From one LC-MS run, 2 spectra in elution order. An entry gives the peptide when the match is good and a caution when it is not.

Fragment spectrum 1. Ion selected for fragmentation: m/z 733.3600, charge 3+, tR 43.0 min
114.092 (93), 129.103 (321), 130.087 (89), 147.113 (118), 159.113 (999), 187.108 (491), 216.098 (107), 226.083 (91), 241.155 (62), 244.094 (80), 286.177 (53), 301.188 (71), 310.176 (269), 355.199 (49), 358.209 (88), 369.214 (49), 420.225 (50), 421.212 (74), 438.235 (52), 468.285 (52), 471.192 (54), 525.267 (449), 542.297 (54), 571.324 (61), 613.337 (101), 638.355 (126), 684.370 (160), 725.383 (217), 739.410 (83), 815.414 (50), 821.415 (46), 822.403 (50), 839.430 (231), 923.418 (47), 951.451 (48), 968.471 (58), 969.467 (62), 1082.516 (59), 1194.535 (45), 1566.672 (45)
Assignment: SVVSLKNEEENENSISQYK selected as M+1
Assignment confidence: 90%
Formula: C92H149N25O37 | Theoretical neutral mass: 2196.0546 Da | Residues the ladder does not order: S1-V2, S4-E10
Assignments:
129.103	y1-H2O
130.087	y1-NH3
147.113	y1
159.113	a2
187.108	b2
216.098	internal-SQ
226.083	internal-NE-H2O
244.094	internal-NE
286.177	b3
310.176	y2
355.199	b4-H2O
420.225	y3-H2O
421.212	y3-NH3
438.235	y3
468.285	b5-H2O
525.267	y4
638.355	y5
725.383	y6
821.415	y7-H2O
822.403	y7-NH3
839.430	y7
951.451	y8-NH3
968.471	y8
969.467	y8 13C
1082.516	y9
1194.535	y10-NH3
1566.672	y13-NH3

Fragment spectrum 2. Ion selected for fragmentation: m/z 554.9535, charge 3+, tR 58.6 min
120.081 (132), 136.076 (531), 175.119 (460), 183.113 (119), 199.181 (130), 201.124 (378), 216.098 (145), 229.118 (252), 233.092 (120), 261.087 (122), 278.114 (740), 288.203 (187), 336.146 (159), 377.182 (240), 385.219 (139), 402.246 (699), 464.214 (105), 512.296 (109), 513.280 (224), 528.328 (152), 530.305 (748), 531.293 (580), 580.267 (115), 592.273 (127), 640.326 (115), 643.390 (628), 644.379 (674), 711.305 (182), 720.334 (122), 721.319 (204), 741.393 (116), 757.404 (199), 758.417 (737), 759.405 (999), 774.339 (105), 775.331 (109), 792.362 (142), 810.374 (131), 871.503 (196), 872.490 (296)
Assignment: YNVSQQ(+0.98)ALDLQNLR
Assignment confidence: 80%
Other candidates: YNVSQ(+0.98)QALDLQNLR (confidence 20%)
Assignments for the first candidate:
136.076	Imm-Y
175.119	y1
201.124	internal-LD-CO
216.098	internal-SQ
229.118	internal-LD
261.087	b2-NH3
278.114	b2
288.203	y2
377.182	b3
385.219	y3-NH3
402.246	y3
464.214	b4
512.296	y4-H2O
513.280	y4-NH3
530.305	y4
592.273	b5
643.390	y5
721.319	b6
741.393	y6-NH3
758.417	y6
774.339	b7-H2O
775.331	b7-NH3
871.503	y7

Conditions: The sample originates from Homo sapiens. Digested with trypsin. For these spectra the fragmentation method was HCD.